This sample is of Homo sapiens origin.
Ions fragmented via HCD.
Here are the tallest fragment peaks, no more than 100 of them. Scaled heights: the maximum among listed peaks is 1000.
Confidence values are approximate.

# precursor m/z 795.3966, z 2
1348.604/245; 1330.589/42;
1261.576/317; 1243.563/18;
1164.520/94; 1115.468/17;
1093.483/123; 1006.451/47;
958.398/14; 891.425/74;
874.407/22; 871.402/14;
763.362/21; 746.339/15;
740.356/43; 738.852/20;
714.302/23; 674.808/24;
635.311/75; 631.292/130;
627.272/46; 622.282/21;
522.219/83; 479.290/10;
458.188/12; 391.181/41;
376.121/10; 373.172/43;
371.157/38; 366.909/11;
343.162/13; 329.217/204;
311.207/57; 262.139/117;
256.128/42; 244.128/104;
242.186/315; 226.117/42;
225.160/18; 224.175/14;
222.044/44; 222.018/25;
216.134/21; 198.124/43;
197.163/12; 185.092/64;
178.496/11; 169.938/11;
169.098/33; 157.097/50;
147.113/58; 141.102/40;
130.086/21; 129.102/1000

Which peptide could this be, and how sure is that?
LKSPASDQQLMEDK - confident, 99%

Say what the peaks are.
129.102: y1-H2O+
130.086: y1-NH3+
141.102: int. PA-CO
147.113: y1+
157.097: int. SP-CO
169.098: int. PA
185.092: int. SP
198.124: int. KS-H2O
216.134: int. KS
224.175: b2-H2O+
225.160: b2-NH3+
242.186: b2+
244.128: y2-H2O+
256.128: int. SPA
262.139: y2+
311.207: b3-H2O+
329.217: b3+
343.162: int. SPAS
371.157: int. PASD
373.172: y3-H2O+
391.181: y3+
522.219: y4+
622.282: y11-H2O++
627.272: int. PASDQQ
631.292: y11++
635.311: y5+
674.808: y12++
738.852: y13++
746.339: y6-NH3+
763.362: y6+
874.407: y7-NH3+
891.425: y7+
1006.451: y8+
1093.483: y9+
1164.520: y10+
1243.563: y11-H2O+
1261.576: y11+
1330.589: y12-H2O+
1348.604: y12+

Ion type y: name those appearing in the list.
y1, y2, y3, y4, y5, y6, y7, y8, y9, y10, y11, y12 and y13.

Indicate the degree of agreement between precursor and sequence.
The theoretical value, m/z 795.3956, yields a relative error of +1.2 ppm.

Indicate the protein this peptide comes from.
All-trans-retinol dehydrogenase [NAD(+)] ADH4 (ADH4, P08319), residues 119 to 132.